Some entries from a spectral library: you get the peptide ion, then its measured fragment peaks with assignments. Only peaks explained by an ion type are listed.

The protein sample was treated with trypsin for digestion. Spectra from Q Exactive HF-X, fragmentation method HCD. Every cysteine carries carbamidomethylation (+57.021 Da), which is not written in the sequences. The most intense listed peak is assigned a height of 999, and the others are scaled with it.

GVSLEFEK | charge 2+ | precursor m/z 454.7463
102.057 34 imm. E
120.083 75 imm. F
129.104 999 a(2)
130.088 98 y(1)-NH3
147.115 190 y(1)
157.099 217 b(2)
169.100 27 int(VS-H2O)
173.131 139 int(SL-CO)
187.110 51 int(VS)
201.126 91 int(SL)
226.121 24 b(3)-H2O
244.133 25 b(3)
258.149 60 y(2)-H2O
276.159 62 y(2)
277.122 32 int(EF)
330.170 82 int(SLE)
333.181 61 y(5)++
390.210 26 int(LEF)
423.230 143 y(3)
477.242 26 int(SLEF)
534.267 47 y(4)-H2O
552.273 133 y(4)
665.361 73 y(5)
734.387 28 y(6)-H2O
752.393 469 y(6)
Probability correct: 99%

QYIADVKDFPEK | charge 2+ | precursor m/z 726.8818
101.073 127 a(1)
129.104 497 y(1)-H2O
130.088 146 y(1)-NH3
136.078 165 imm. Y
147.115 370 y(1)
227.105 173 int(PE)
258.151 92 y(2)-H2O
264.138 482 a(2)
274.124 219 b(2)-H2O
276.159 130 y(2)
292.133 422 b(2)
300.159 97 int(IAD)
373.213 390 y(3)
387.208 106 b(3)-H2O
388.194 252 b(3)-NH3
405.218 174 b(3)
520.287 424 y(4)
524.774 128 y(9)++
573.272 116 b(5)-H2O
574.258 127 b(5)-NH3
635.310 137 y(5)
717.877 830 p-H2O++
718.372 999 p-NH3++
763.409 179 y(6)
862.477 230 y(7)
916.455 153 b(8)-NH3
977.507 246 y(8)
1048.545 459 y(9)
1161.630 379 y(10)
Probability correct: 99%

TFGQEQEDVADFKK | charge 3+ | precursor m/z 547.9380
101.073 123 imm. Q
102.057 102 imm. E
120.083 240 imm. F
129.104 465 y(1)-H2O
130.088 127 y(1)-NH3
147.115 272 y(1)
186.090 184 int(GQ)
221.131 999 a(2)
240.101 67 int(QE-H2O)
249.126 148 b(2)
258.112 67 int(QE)
275.211 156 y(2)
276.175 69 int(FK)
315.134 71 int(GQE)
422.284 131 y(3)
434.209 34 b(4)
537.312 110 y(4)
595.797 52 y(10)-H2O++
608.348 226 y(5)
660.314 37 y(11)-NH3++
688.829 45 y(12)-NH3++
697.342 152 y(12)++
822.448 122 y(7)
951.491 109 y(8)
1062.526 39 y(9)-NH3
1079.552 43 y(9)
1208.595 71 y(10)
Probability correct: 99%